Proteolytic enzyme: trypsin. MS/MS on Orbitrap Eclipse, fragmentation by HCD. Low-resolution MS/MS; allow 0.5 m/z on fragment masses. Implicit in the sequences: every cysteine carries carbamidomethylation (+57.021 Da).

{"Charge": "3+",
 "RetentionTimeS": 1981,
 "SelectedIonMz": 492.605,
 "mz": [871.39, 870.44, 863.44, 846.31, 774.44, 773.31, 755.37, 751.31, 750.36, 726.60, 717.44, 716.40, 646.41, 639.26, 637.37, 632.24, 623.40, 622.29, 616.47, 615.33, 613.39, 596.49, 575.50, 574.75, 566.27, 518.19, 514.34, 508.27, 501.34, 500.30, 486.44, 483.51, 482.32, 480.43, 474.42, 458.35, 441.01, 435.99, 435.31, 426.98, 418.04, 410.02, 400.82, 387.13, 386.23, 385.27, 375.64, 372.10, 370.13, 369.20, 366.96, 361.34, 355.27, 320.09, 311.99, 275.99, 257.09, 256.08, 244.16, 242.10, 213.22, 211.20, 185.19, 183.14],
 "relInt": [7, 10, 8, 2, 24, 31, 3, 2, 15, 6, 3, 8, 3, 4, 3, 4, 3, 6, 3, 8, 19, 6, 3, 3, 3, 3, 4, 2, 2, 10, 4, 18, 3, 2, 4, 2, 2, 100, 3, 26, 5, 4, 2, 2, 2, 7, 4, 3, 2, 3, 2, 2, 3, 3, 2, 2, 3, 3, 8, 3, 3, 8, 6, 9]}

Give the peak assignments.
y2 +PK = 244.16, y4 +QQ = 500.30, y5 +L = 613.39, y11^2 = 646.41, b2 +AL = 185.19, b6 = 622.29, b7 +Q = 750.36, b7^2 = 375.64, b8 +L = 863.44, y4-H2O = 482.32, y4 iso1 = 501.34, b6 iso1 = 623.40, b7 iso1 = 751.31

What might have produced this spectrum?
ALNHADQLLQQPK, very high

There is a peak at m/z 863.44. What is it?
m/z 863.44 is labelled b8, which refers to the first 8 residues (ALNHADQL), charge 1+.